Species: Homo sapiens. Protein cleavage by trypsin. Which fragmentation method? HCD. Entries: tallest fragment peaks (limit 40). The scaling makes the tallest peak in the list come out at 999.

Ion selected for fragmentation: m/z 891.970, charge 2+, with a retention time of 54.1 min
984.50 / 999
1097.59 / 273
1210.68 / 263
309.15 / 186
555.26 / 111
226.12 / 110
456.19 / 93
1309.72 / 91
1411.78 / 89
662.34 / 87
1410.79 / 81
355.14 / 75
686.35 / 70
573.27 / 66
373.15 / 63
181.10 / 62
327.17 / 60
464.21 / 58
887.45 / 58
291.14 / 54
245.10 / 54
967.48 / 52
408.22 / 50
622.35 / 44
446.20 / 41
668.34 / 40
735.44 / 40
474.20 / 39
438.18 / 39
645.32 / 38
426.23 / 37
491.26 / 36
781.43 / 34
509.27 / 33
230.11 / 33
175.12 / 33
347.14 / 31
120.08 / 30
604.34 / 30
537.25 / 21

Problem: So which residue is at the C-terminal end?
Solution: Arginine, written R.

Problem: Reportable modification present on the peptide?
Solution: Yes, this peptide carries oxidation on M1.

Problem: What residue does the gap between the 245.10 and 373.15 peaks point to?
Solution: The residue matching the gap of 128.05 is glutamine (Q), residue mass 128.06.

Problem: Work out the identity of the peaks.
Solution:
* 984.50 = y9
* 1097.59 = y10
* 1210.68 = y11
* 309.15 = b3-CH4SO
* 555.26 = b5-H2O
* 226.12 = internal-PQ
* 456.19 = b4-H2O
* 1309.72 = y12
* 662.34 = y5
* 1410.79 = y13
* 355.14 = b3-H2O
* 686.35 = b6
* 573.27 = b5
* 373.15 = b3
* 181.10 = b2-CH4SO
* 327.17 = internal-PQT
* 887.45 = y8
* 245.10 = b2
* 967.48 = y9-NH3
* 622.35 = b6-CH4SO
* 446.20 = a4
* 668.34 = b6-H2O
* 735.44 = b7-CH4SO
* 474.20 = b4
* 645.32 = y5-NH3
* 426.23 = internal-PQTV
* 781.43 = b7-H2O
* 509.27 = b5-CH4SO
* 230.11 = internal-QT
* 175.12 = y1
* 120.08 = imm. F

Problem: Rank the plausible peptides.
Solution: M(ox)PQTVILPGPAPWGFR
Certainty: 0.99

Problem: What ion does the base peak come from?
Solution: m/z 984.50 corresponds to y9, i.e. the last 9 residues (PGPAPWGFR), charge 1+.